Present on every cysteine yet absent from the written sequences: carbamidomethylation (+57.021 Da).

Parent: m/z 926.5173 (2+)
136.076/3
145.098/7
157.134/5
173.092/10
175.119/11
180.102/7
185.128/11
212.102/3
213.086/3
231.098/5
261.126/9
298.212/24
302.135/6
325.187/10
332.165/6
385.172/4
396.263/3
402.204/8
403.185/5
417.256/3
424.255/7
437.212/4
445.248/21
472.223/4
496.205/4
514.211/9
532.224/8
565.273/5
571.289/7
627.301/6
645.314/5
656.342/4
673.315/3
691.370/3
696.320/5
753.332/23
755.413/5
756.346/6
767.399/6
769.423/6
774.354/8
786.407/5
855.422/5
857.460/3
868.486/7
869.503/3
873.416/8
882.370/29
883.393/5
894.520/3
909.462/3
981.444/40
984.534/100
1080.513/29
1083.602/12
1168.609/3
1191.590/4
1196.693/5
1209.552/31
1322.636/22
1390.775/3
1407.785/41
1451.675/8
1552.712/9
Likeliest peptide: AIIM(ox)PNLVPPVVTSADAK
How sure: fairly high
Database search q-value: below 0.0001; Observed mass: 1851.020 Da
Peak annotations: 157.134 (a(2)), 185.128 (b(2)), 298.212 (b(3)), 325.187 (internal-PNL), 424.255 (internal-PNLV), 445.248 (b(4)), 472.223 (internal-IM(ox)PN), 656.342 (b(6)), 691.370 (y(7)), 769.423 (b(7)), 868.486 (b(8)), 894.520 (p-CH4SO++), 984.534 (y(10)), 1083.602 (y(11)), 1196.693 (y(12)), 1407.785 (y(14))
Probably mixed in: TAETELEVVEGMQFDR, charge 2, m/z 927.43; its peaks: 173.092 (b(2)), 175.119 (y(1)), 302.135 (b(3)), 437.212 (y(3)), 532.224 (b(5)), 565.273 (y(4)), 753.332 (y(6)), 774.354 (b(7)), 873.416 (b(8)), 882.370 (y(7)), 981.444 (y(8)), 1080.513 (y(9)), 1209.552 (y(10)), 1322.636 (y(11)), 1451.675 (y(12))

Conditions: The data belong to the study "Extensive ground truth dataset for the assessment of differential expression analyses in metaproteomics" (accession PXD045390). The sample was digested using trypsin. Recorded with HCD fragmentation (instrument: Orbitrap Exploris 480).